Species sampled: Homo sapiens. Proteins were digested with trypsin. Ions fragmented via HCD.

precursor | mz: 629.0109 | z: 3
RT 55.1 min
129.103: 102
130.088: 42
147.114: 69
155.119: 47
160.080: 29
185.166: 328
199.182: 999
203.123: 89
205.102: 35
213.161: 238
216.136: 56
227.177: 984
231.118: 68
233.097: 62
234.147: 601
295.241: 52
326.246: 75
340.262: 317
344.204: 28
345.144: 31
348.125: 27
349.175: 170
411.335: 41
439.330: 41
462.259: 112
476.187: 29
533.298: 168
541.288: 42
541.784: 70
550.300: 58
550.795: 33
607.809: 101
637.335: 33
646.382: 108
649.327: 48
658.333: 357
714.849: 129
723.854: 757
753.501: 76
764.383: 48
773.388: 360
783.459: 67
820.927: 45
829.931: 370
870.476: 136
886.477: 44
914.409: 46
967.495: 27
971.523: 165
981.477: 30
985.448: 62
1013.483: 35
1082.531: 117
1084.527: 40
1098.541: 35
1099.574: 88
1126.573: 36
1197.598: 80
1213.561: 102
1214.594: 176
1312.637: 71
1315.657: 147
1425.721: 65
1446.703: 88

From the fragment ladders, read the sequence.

Precursor record: m/z 629.0109 | charge 3+ | neutral mass 1884.011 Da.

y series read C-terminus first; origin at water plus a proton (19.018):
y1 147.114: +128.096 = K
y2 234.147: +87.033 = S
y3 349.175: +115.028 = D
y4 462.259: +113.084 = L/I
y5 533.298: +71.039 = A
y6 646.382: +113.084 = L/I
y8 870.476: +224.094 = a mass that would fit H + S
y9 971.523: +101.047 = T
y10 1099.574: +128.051 = Q
y12 1315.657: +216.083 = a mass that would fit D + T, or E + S
y13 1446.703: +131.046 = M
Mass difference, last y ion to MH+: 438.32 = an open gap

The b series goes from the N-terminus, and its starting value is a proton (1.007):
b2 227.177: +226.170 = maybe L/I + L/I
b3 340.262: +113.085 = L/I
b4 439.330: +99.068 = V

So far the sequence reads [gap 226.170]LVM[gap 216.083]QT[gap 224.094]LALDSK, with masses in place of the unread parts. L = Leu or Ile.

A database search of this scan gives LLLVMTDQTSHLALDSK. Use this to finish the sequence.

226.170 = LL (calculated 226.168)
216.083 = TD (calculated 216.075)
224.094 = SH (calculated 224.091)
Whole peptide: calculated 1884.003 Da, measured 1884.011.

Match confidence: 0.99
Peak labels: 147.114 -> y1 +K, 234.147 -> y2 +S, 349.175 -> y3 +D, 462.259 -> y4 +L, 533.298 -> y5 +A, 646.382 -> y6 +L, 870.476 -> y8 +SH, 971.523 -> y9 +T, 1099.574 -> y10 +Q, 550.300 -> y10(2+), 607.809 -> y11(2+) +D, 1315.657 -> y12 +T, 658.333 -> y12(2+), 1446.703 -> y13 +M, 723.854 -> y13(2+), 773.388 -> y14(2+) +V, 829.931 -> y15(2+) +L, 886.477 -> y16(2+) +L, 227.177 -> b2 +LL, 340.262 -> b3 +L, 439.330 -> b4 +V, 129.103 -> y1-18, 130.088 -> y1-17, 216.136 -> y2-18, 541.288 -> y10-18(2+), 541.784 -> y10-17(2+), 649.327 -> y12-18(2+), 714.849 -> y13-18(2+), 764.383 -> y14-18(2+), 820.927 -> y15-18(2+), 199.182 -> a2, 411.335 -> a4, 185.166 -> int LV-28, 203.123 -> int VM-28, 205.102 -> int MT-28, 213.161 -> int LV, 231.118 -> int VM, 233.097 -> int MT, 326.246 -> int LLV, 344.204 -> int LVM, 345.144 -> int TDQ, 348.125 -> int MTD, 476.187 -> int MTDQ